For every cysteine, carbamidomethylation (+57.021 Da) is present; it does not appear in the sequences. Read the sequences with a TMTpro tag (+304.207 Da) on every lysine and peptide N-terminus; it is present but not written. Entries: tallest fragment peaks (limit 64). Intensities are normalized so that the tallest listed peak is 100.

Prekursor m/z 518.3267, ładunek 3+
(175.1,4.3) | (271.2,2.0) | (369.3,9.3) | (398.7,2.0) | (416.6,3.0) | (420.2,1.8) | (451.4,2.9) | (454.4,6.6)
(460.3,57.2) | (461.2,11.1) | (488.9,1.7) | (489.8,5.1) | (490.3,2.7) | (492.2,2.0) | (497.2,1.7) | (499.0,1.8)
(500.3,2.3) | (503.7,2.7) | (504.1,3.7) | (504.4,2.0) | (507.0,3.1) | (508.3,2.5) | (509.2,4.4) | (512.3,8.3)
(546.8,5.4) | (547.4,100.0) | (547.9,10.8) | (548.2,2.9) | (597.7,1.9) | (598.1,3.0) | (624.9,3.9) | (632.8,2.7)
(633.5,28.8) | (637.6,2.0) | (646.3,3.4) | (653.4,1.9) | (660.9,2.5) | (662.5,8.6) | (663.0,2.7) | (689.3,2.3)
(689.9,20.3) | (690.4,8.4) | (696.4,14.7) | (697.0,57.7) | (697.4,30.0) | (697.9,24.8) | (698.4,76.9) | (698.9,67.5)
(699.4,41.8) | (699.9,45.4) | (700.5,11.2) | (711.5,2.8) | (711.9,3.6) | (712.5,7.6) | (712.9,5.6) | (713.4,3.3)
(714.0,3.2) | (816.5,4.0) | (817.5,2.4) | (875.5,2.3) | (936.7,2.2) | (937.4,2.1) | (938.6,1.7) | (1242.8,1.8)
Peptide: KGLADTALR [99%]
Mods: only the fixed ones; Chemical formula: C56[13C]14H123N15[15N]4O19; Mass error: -0.7 ppm; Explained intensity: 34%; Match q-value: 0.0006; Protein: DNA-directed RNA polymerase subunit beta' (rpoC, A0ABY3WDV2); Position in protein: 858-866; Protein's organism: Streptomyces formicae
Annotated peaks: 175.1 (y1+); 460.3 (y4+); 646.3 (y6+); 816.5 (y8+); 369.3 (b1++); 454.4 (b3++); 489.8 (b4++); 547.4 (b5++); 598.1 (b6++); 633.5 (b7++); 689.9 (b8++); 512.3 (parent-H2O+++); 461.2 (y4+ isotope); 817.5 (y8+ isotope)

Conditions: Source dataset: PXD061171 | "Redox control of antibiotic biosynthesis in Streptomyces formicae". Species: Streptomyces formicae. Conditions of this sample: material: whole-cell biomass; medium: SFM agar; time: 5 days growth. The protease here was trypsin. Measured on Orbitrap Eclipse (CID). Expect fragment mass errors of up to 0.5 m/z.